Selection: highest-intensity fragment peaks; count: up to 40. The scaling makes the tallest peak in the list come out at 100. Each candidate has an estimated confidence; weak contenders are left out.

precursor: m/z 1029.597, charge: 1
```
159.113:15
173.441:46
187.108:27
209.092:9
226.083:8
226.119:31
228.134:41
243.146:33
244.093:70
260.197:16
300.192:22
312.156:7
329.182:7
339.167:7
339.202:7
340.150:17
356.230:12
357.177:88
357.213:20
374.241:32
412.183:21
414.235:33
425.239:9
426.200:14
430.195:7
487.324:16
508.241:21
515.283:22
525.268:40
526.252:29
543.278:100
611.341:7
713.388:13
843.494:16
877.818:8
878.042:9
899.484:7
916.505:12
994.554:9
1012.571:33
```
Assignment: SVINEINKI
Assignment confidence: near certain, 99%
Elemental formula: C45H80N12O15; Calculated mass: 1028.5866 Da; Share of listed intensity explained: 71%; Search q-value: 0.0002; Protein: E3 ubiquitin-protein ligase RNF213 (RNF213, Q63HN8); Species: Homo sapiens; Measured neutral mass: 1028.590 Da
Annotation: 159.11 a2; 187.11 b2; 226.08 NE-H2O internal; 228.13 IN internal; 243.15 NK internal; 244.09 NE internal; 260.20 y2; 300.19 b3; 339.17 INE-H2O internal; 356.23 y3-H2O; 357.18 INE internal; 374.24 y3; 414.24 b4; 487.32 y4; 515.28 a5; 525.27 b5-H2O; 526.25 b5-NH3; 543.28 b5; 713.39 y6-NH3; 843.49 y7; 1012.57 p-NH3

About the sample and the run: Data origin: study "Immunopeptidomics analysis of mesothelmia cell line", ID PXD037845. The sample under study is from Homo sapiens. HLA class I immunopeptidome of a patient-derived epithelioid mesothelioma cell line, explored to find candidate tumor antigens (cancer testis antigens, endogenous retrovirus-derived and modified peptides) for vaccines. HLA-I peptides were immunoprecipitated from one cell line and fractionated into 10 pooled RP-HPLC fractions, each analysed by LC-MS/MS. These peptides were analyzed without prior protease digestion. Instrument of acquisition: Orbitrap Fusion.